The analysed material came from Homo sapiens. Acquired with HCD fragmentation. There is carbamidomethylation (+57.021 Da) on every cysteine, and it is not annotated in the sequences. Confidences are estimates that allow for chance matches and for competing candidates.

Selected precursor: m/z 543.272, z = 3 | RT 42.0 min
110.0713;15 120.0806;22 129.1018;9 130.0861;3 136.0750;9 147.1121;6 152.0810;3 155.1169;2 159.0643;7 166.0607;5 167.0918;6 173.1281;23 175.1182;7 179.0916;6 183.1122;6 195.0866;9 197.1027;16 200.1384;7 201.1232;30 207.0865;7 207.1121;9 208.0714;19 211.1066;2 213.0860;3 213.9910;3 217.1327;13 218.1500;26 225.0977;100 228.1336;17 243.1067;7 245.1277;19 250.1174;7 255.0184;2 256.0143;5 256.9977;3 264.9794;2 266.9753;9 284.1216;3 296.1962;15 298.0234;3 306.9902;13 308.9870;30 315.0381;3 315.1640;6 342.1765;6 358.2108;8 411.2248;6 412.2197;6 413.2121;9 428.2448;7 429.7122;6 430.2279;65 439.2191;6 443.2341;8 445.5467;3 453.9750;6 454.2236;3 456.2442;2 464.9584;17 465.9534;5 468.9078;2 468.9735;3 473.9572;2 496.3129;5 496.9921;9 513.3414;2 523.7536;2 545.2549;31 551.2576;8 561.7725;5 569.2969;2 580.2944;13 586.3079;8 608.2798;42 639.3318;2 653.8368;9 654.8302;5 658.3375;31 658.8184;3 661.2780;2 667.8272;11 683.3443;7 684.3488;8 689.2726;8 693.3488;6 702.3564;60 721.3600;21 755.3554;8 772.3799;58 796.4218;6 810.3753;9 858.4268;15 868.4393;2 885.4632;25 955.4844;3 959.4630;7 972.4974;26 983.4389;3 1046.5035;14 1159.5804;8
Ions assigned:
mz,ion
175.1182,y1+
551.2576,y5+
608.2798,y6+
721.3600,y7+
858.4268,y8+
429.7122,y8++
959.4630,y9+
1046.5035,y10+
523.7536,y10++
1159.5804,y11+
580.2944,y11++
653.8368,y12++
702.3564,y13++
225.0977,b2+
454.2236,b8++
693.3488,y13-H2O++
207.0865,b2-H2O+
197.1027,a2+
358.2108,int(PFL)
683.3443,int(PFLSTH)
110.0713,imm. H
120.0806,imm. F
Match: SHPFLSTHLGSSMAR, confident, 99%
Mods: none; Calculated mass: 1626.7937 Da; Explained intensity: 34%; Bond coverage: 10 of 14; Protein match: Protein phosphatase 1 regulatory inhibitor subunit 16B (PPP1R16B, Q96T49); Protein's organism: Homo sapiens; Measured neutral mass: 1626.794 Da